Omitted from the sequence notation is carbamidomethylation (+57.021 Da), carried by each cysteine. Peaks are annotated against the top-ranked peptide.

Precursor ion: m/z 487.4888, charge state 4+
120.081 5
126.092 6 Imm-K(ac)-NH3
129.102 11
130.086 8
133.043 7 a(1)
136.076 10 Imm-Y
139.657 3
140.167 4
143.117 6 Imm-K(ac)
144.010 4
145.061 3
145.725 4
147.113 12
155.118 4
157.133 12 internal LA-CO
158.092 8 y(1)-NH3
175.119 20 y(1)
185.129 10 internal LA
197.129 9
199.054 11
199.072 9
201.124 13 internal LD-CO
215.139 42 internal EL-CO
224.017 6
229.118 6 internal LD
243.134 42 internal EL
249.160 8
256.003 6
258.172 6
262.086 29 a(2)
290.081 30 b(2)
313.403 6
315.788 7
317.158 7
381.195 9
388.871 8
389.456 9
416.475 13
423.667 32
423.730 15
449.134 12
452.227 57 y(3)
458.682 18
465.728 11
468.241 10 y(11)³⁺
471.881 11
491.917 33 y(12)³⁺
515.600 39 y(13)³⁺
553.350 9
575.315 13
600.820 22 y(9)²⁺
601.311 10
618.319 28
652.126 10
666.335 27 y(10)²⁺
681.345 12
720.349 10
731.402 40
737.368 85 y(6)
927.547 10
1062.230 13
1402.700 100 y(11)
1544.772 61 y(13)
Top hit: CELAAAMK[Acetyl]RHGLDNYR
P(correct): 55%
Competing matches: none of these, probability 45%

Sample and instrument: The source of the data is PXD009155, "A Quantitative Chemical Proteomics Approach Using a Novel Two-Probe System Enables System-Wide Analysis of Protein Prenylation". The study covers Homo sapiens and Mus musculus. The peptides result from digestion with trypsin. The spectra were recorded on Q Exactive.